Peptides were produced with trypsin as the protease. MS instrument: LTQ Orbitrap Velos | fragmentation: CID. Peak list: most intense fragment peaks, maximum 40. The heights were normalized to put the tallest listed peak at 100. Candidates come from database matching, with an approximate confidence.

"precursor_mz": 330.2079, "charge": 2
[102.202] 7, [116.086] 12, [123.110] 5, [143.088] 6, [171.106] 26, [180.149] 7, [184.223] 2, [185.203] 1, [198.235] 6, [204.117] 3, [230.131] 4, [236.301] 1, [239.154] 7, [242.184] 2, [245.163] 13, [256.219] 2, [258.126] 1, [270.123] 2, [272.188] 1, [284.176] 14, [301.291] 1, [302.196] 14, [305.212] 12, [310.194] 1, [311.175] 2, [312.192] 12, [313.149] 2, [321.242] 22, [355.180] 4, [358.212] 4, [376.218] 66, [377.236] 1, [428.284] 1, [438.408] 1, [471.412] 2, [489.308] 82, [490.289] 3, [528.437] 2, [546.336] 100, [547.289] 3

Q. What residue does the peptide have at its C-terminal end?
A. K, lysine.

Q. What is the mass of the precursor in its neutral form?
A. 658.401 Da [(m/z − 1.00728) × 2].

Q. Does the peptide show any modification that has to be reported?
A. No modifications to list.

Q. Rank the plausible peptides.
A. LGIATGK (0.95)

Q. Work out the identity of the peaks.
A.
546.336 y(6)
489.308 y(5)
376.218 y(4)
245.163 y(5)^2
358.212 y(4)-18

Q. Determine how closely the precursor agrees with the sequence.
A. The calculated value is m/z 330.2080, and the resulting error is -0.2 ppm.